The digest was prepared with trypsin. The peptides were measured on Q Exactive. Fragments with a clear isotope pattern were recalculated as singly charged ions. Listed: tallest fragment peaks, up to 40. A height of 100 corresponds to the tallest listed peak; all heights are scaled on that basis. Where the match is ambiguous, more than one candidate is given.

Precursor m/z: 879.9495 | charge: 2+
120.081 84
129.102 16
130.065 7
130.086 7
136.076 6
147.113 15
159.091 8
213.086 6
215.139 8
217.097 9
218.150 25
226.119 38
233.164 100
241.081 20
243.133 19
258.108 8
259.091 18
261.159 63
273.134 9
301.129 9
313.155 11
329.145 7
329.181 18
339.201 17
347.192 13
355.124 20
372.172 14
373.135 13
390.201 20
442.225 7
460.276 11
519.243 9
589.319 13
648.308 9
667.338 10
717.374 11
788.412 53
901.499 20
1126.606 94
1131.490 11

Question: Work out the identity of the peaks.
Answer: 147.113 y1+ | 218.150 y2+ | 347.192 y3+ | 460.276 y4+ | 589.319 y5+ | 717.374 y6+ | 788.412 y7+ | 901.499 y8+ | 1126.606 y10+ | 261.159 b2+ | 390.201 b3+ | 519.243 b4+ | 129.102 y1-H2O+ | 130.086 y1-NH3+ | 329.181 y3-H2O+ | 233.164 a2+ | 215.139 internal LE-CO | 226.119 internal PQ | 241.081 internal EE-H2O | 243.133 internal LE | 258.108 internal QE | 259.091 internal EE | 329.145 internal AQE | 339.201 internal PQI | 355.124 internal EEN-H2O | 373.135 internal EEN | 442.225 internal IAQE | 667.338 internal PQIAQE | 120.081 Imm-F

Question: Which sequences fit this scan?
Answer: FLEENPQIAQEIEAK
Confidence: secure

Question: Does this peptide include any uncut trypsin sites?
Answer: None were missed.